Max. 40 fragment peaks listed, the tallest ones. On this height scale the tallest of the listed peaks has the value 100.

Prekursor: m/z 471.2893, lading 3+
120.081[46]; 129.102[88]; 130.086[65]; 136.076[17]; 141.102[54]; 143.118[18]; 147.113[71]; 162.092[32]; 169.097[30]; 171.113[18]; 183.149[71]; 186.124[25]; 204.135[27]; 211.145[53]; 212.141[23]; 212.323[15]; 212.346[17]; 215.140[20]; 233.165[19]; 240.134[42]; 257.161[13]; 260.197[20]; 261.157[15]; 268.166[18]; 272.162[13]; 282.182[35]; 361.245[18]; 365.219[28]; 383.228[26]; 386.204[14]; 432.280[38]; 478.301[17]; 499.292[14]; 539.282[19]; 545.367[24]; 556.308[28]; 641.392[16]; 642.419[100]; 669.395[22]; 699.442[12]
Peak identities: [(642.42, "y6"), (129.10, "y1-H2O"), (183.15, "PL-CO internal"), (147.11, "y1"), (130.09, "y1-NH3"), (211.15, "PL internal"), (120.08, "b2-H2O 2+"), (240.13, "b2-NH3"), (432.28, "y4"), (282.18, "PLA internal"), (556.31, "b5"), (383.23, "TPLA internal"), (545.37, "y5"), (669.40, "b6"), (215.14, "LT internal"), (260.20, "y2"), (539.28, "b5-NH3"), (361.25, "y3"), (171.11, "LG internal"), (143.12, "LG-CO internal"), (499.29, "b4"), (386.20, "b3"), (257.16, "b2"), (272.16, "GLT internal")]
Rank 1: [+57.0215]-AKELGLTPLATIK
Conf.: low, 60%
Alternative assignments: AK[+57.0215]ELGLTPLATIK - very low, 15%
Positional isomers that this scan does not fully resolve.
Neutral mass: 1410.846 Da

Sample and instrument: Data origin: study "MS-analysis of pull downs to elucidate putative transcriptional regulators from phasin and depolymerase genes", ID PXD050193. In terms of species, the sample is from Cupriavidus necator H16. Experimental condition: strain: Re2058/pCB113 (derived from H16); material: promoter pull-down eluate from crude protein extract; medium: mineral salts medium with canola oil and urea; treatment: promoter DNA pull-down. Protease: trypsin. Acquisition was done on Q Exactive HF. The software merged each recognised isotope cluster into one peak at charge 1.